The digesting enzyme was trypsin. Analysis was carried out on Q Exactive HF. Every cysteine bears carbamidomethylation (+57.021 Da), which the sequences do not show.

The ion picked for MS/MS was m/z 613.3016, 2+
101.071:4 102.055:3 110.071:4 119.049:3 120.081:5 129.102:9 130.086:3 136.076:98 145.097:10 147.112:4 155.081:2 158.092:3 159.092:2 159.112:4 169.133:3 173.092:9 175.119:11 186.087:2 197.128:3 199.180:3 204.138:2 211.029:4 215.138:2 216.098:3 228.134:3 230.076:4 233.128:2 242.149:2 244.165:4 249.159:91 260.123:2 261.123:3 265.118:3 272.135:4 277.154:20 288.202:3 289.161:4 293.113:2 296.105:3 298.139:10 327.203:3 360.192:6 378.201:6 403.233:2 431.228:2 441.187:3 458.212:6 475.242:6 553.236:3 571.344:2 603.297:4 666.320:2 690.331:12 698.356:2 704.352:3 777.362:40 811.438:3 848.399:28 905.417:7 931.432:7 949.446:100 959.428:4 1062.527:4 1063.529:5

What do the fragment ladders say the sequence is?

Precursor m/z 613.3016, charge 2+, neutral mass 1224.589 Da.

From a start of water plus a proton (19.018), the y ions read from the C-terminal end:
y1 175.119: +156.101 = R
y2 289.161: +114.042 = N
y3 475.242: +186.081 = W
y4 603.297: +128.055 = Q
y5 690.331: +87.034 = S
y6 777.362: +87.031 = S
y7 848.399: +71.037 = A
y8 949.446: +101.047 = T
y9 1062.527: +113.081 = L/I
Subtract the last y ion from the whole peptide (MH+): 163.07 = Y

Start at 1.007 (a proton) and follow the b series from the N-terminus:
b2 277.154: +276.147 = maybe L/I + Y; order not shown
b3 378.201: +101.047 = T

Answer: the peptide is YITASSQWNR, with calculated mass 1224.589 Da. Telling L from I takes more than these masses.

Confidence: 99%
Marked peaks: [(175.119, "y1"), (289.161, "y2"), (475.242, "y3"), (603.297, "y4"), (690.331, "y5"), (777.362, "y6"), (848.399, "y7"), (949.446, "y8"), (1062.527, "y9"), (277.154, "b2"), (378.201, "b3"), (158.092, "y1-NH3"), (272.135, "y2-NH3"), (458.212, "y3-NH3"), (931.432, "y8-H2O"), (360.192, "b3-H2O"), (431.228, "b4-H2O"), (249.159, "a2"), (145.097, "TA-CO internal"), (155.081, "TA-H2O internal"), (173.092, "TA internal"), (197.128, "IT-H2O internal"), (215.138, "IT internal"), (216.098, "SQ internal"), (260.123, "TAS internal"), (101.071, "imm(Q)"), (136.076, "imm(Y)"), (159.092, "imm(W)")]